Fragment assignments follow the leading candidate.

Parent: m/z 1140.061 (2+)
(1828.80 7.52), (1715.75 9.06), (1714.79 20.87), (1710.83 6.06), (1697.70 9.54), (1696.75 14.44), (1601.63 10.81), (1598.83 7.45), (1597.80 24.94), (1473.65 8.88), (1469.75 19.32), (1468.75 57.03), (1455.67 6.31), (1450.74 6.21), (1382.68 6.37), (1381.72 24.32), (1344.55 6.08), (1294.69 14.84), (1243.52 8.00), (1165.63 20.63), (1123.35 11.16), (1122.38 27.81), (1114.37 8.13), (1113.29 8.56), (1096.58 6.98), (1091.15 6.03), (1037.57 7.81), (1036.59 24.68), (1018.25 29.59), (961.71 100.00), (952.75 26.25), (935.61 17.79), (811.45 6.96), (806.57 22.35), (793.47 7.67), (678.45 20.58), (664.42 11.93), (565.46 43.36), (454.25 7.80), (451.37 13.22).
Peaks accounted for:
- y1, 451.37
- y2, 565.46
- b6-H2O, 664.42
- y3, 678.45
- b7-H2O, 793.47
- y4, 806.57
- b7, 811.45
- y5, 935.61
- y14-H2O^2, 952.75
- y14^2, 961.71
- y15^2, 1018.25
- y6, 1036.59
- y6+i, 1037.57
- b10-H2O, 1096.58
- y7, 1165.63
- b11, 1243.52
- y8, 1294.69
- b12, 1344.55
- y9, 1381.72
- y9+i, 1382.68
- y10-H2O, 1450.74
- b13-H2O, 1455.67
- y10, 1468.75
- y10+i, 1469.75
- b13, 1473.65
- y11, 1597.80
- y11+i, 1598.83
- b14, 1601.63
- b15-H2O, 1696.75
- b15-H2O+i, 1697.70
- y12, 1710.83
- b15, 1714.79
- b15+i, 1715.75
- b16, 1828.80
Assignment: EDLPNLESSEETEQINK(+304.21) (very high)
Elemental formula: C89[13C]7H156N22[15N]2O39; Bonds covered: 14 of 16; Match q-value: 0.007; Protein match: Vacuolar protein sorting-associated protein 35 (VPS35, Q96QK1); Position in protein: 752-768; Species: Homo sapiens

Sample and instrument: The sample was sourced from Homo sapiens. Sample details: strain: HEK293T; material: cultured cells; extract: AHA-labelled newly synthesized proteins, streptavidin enrichment. Peptides were generated by digestion with trypsin. Instrument: Orbitrap Fusion Lumos (fragmentation by CID). Fragment masses are of low resolution, good to about 0.5 m/z.